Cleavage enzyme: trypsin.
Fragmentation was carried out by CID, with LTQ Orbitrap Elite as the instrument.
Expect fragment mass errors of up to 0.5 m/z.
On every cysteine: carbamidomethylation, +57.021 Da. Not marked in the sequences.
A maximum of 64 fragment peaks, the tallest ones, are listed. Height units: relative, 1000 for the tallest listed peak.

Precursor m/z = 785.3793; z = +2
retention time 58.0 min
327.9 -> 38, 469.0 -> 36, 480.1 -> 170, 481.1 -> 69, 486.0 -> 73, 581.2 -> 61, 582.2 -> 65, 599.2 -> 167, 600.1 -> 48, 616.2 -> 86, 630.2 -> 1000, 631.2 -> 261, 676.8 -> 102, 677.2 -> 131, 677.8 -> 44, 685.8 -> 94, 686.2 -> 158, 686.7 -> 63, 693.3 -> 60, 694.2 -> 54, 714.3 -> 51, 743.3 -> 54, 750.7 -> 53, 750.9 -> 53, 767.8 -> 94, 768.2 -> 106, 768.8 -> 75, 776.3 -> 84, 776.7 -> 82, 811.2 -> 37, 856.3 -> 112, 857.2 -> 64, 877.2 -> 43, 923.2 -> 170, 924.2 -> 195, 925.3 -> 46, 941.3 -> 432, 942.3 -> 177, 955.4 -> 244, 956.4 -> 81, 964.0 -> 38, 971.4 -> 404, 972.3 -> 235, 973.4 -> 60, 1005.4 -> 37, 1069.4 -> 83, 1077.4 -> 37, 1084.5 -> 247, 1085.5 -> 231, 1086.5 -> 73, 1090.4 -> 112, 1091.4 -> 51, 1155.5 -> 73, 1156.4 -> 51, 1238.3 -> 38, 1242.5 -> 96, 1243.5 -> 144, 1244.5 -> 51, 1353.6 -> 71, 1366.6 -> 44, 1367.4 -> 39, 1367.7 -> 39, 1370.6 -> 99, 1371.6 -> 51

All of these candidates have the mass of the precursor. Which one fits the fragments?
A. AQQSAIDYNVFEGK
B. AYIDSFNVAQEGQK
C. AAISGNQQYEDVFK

A: AQQSAIDYNVFEGK. b and y ions with a match: 16 for A, 2 for B and 1 for C.

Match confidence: firm, 99%
Fragment assignments: 971.4 y8 | 1084.5 y9 | 972.3 y8 isotope | 480.1 y4 | 599.2 b6 | 856.3 y7 | 1090.4 b10 | 676.8 y12-H2O 2+ | 1370.6 y12 | 1242.5 y11 | 685.8 y12 2+ | 776.3 prec-H2O 2+ | 1155.5 y10 | 1353.6 y12-NH3 | 481.1 y4 isotope | 582.2 b6-NH3 | 857.2 y7 isotope | 581.2 b6-H2O | 693.3 y6 | 1371.6 y12 isotope | 714.3 b7 | 1091.4 b10 isotope | 1156.4 y10 isotope | 600.1 b6 isotope | 1366.6 b12 | 877.2 b8 | 469.0 b5-NH3